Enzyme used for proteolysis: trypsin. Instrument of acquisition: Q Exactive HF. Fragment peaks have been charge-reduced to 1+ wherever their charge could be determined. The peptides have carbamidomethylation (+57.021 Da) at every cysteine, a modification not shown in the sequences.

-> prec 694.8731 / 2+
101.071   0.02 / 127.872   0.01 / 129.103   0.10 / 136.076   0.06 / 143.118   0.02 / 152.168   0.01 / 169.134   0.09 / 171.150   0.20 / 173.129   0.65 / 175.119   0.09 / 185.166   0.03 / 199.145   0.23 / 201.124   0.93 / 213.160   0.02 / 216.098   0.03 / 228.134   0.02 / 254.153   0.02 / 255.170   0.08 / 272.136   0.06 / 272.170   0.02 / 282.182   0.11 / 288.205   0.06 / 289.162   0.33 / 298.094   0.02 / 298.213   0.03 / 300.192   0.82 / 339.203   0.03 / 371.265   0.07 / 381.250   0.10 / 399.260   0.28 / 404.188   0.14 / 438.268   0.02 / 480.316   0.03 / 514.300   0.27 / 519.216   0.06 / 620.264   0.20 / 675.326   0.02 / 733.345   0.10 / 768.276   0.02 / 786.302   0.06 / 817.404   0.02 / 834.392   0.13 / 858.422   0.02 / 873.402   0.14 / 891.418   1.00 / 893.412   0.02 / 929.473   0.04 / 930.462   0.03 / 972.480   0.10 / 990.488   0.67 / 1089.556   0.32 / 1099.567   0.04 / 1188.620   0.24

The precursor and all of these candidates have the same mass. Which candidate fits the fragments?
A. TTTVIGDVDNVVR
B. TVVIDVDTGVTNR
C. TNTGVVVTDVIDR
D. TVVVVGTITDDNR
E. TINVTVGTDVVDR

D: TVVVVGTITDDNR. Totals of matched b and y ions: 1 for A, 6 for B, 2 for C, 14 for D and 1 for E.

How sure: 99%
Labelled peaks: 171.150 = int. VV-CO, 173.129 = a2, 175.119 = y1, 199.145 = int. VV, 201.124 = b2, 272.136 = y2-NH3, 282.182 = b3-H2O, 289.162 = y2, 298.213 = int. VVV, 300.192 = b3, 371.265 = a4, 381.250 = b4-H2O, 399.260 = b4, 404.188 = y3, 480.316 = b5-H2O, 519.216 = y4, 620.264 = y5, 733.345 = y6, 834.392 = y7, 873.402 = y8-H2O, 891.418 = y8, 972.480 = y9-H2O, 990.488 = y9, 1089.556 = y10, 1188.620 = y11